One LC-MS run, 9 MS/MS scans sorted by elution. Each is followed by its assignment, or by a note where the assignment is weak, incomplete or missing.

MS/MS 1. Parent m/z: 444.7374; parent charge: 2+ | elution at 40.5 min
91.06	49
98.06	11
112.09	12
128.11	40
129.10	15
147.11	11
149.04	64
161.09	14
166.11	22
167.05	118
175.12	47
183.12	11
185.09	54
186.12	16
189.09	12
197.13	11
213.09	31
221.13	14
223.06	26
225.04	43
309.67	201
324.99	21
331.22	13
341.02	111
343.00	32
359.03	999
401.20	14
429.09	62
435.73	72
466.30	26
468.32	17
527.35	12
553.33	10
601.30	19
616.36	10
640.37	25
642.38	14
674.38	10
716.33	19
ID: not identified
Neutral mass: 887.460 Da

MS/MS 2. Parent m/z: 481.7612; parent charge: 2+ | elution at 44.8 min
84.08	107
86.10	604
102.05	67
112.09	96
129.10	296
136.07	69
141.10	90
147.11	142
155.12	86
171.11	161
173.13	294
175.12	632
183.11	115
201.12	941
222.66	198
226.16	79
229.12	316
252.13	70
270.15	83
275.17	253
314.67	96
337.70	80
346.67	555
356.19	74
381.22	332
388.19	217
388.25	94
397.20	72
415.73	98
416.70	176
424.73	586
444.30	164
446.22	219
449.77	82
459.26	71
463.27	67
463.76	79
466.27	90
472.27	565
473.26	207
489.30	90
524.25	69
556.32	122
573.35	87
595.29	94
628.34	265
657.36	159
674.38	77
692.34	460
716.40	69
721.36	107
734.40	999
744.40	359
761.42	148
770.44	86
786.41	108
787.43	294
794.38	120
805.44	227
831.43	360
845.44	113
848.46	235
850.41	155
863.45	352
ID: no reliable match
Neutral mass: 961.508 Da

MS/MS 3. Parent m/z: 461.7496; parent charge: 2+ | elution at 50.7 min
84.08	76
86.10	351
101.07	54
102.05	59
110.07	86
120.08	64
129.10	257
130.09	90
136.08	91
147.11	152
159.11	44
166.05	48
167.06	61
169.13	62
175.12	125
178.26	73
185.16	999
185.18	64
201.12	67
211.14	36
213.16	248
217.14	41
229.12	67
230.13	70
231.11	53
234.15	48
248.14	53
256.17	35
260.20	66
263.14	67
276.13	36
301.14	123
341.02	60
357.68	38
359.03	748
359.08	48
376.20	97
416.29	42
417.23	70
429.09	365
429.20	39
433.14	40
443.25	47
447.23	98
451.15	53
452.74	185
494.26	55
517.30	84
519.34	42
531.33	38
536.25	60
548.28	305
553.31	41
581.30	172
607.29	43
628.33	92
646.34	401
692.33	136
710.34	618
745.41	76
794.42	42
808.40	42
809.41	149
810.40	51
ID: LVESSM(ox)IK (highly likely)
PTMs: oxidation on M6; Bonds covered: 6 of 7; Neutral mass: 921.485 Da
Fragment matches:
84.08: immonium K-NH3
86.10: immonium L/I
102.05: immonium E
129.10: y1-H2O+
130.09: y1-NH3+
147.11: y1+
185.16: a2+
213.16: b2+
260.20: y2+
451.15: internal ESSM(ox)
452.74: p-H2O++
494.26: y4+
517.30: y5-CH4SO+
581.30: y5+
646.34: y6-CH4SO+
692.33: y6-H2O+
710.34: y6+
745.41: y7-CH4SO+
809.41: y7+

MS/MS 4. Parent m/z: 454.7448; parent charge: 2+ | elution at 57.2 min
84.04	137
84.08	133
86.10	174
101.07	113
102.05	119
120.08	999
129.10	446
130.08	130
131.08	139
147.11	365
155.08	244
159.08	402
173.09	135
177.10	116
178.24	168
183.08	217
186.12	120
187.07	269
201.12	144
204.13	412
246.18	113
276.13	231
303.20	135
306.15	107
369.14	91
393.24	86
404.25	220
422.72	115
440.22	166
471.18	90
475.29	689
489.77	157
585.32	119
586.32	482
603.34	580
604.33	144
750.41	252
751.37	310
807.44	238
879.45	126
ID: TGFQATVGK (almost certain)
PTMs: none; Bonds covered: 8 of 8; Neutral mass: 907.475 Da
Fragment matches:
84.04: immonium Q-NH3
84.08: immonium K-NH3
101.07: immonium Q
120.08: immonium F
129.10: y1-H2O+
130.08: y1-NH3+
131.08: a2+
147.11: y1+
155.08: internal AT-H2O
159.08: b2+
173.09: internal AT
186.12: y2-H2O+
201.12: internal TV
204.13: y2+
276.13: internal FQ
303.20: y3+
306.15: b3+
404.25: y4+
475.29: y5+
586.32: y6-NH3+
603.34: y6+
750.41: y7+
807.44: y8+

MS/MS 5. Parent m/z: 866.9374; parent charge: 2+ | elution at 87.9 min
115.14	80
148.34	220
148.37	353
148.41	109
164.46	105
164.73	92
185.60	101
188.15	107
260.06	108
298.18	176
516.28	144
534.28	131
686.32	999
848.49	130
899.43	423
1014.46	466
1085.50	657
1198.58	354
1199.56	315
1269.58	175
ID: unidentified
Neutral mass: 1731.860 Da

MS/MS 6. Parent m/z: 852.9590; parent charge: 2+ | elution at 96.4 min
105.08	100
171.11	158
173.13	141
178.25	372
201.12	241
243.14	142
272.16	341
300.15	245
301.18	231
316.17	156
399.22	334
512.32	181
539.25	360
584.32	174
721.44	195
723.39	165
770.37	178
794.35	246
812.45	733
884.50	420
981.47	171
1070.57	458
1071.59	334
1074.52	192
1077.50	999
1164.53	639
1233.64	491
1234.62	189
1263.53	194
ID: unidentified
Neutral mass: 1703.903 Da

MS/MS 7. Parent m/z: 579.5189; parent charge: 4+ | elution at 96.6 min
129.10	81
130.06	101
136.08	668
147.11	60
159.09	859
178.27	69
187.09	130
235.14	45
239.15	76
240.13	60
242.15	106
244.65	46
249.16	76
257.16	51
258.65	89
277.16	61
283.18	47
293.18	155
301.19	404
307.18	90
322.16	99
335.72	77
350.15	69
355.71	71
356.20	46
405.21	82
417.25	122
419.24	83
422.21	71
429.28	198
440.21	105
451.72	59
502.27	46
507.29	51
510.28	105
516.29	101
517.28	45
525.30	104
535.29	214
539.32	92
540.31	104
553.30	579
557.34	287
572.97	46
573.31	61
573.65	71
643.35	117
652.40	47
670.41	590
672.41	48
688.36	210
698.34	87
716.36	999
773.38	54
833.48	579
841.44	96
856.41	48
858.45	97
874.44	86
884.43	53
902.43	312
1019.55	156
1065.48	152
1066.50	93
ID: unknown
Neutral mass: 2314.046 Da

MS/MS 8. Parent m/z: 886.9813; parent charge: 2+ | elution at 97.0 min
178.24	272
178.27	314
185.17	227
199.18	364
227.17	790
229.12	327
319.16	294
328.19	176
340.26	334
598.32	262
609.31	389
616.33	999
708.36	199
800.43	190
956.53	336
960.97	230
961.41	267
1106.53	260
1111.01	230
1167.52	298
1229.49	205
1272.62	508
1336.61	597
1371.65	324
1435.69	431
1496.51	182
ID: unassigned
Neutral mass: 1771.948 Da

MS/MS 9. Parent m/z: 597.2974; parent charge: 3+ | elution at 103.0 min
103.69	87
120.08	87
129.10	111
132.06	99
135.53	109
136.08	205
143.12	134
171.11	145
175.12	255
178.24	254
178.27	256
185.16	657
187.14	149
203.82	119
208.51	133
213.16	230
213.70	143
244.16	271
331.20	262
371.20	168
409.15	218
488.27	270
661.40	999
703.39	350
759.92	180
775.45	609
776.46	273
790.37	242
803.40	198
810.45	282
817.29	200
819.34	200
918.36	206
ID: unidentified
Neutral mass: 1788.870 Da

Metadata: Experimental condition: organism: Saccharomyces cerevisiae. Digestion enzyme: trypsin. Peptide fragmentation: HCD.